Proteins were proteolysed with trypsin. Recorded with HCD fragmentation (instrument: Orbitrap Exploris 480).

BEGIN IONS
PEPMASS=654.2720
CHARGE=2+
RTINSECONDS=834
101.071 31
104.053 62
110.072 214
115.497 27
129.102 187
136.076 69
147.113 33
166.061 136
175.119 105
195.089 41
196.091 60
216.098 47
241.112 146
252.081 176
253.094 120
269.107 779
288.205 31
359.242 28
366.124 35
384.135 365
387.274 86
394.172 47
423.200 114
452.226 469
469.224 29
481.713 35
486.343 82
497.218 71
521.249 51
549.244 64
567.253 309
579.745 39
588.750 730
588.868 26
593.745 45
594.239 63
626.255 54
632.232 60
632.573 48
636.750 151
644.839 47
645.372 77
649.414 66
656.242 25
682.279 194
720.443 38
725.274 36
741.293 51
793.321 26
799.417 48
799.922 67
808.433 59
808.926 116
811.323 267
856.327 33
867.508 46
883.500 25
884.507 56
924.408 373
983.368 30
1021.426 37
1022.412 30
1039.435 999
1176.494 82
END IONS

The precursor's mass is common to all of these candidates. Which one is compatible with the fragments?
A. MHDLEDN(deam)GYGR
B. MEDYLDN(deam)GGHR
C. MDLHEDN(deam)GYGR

A, i.e. MHDLEDN(deam)GYGR. b and y ions with a match: 14 for A, 3 for B and 11 for C.

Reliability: high
Labelled peaks: {"1039.435": "y9", "269.107": "b2", "588.750": "y10(2+)", "452.226": "y4", "924.408": "y8", "384.135": "b3", "567.253": "y5", "811.323": "y7", "110.072": "imm H", "682.279": "y6", "241.112": "a2", "253.094": "internal HD", "175.119": "y1", "1176.494": "y10", "497.218": "b4", "136.076": "imm Y", "104.053": "imm M", "626.255": "b5", "741.293": "b6", "579.745": "y10-H2O(2+)", "1021.426": "y9-H2O", "366.124": "b3-H2O", "1022.412": "y9-NH3", "469.224": "a4"}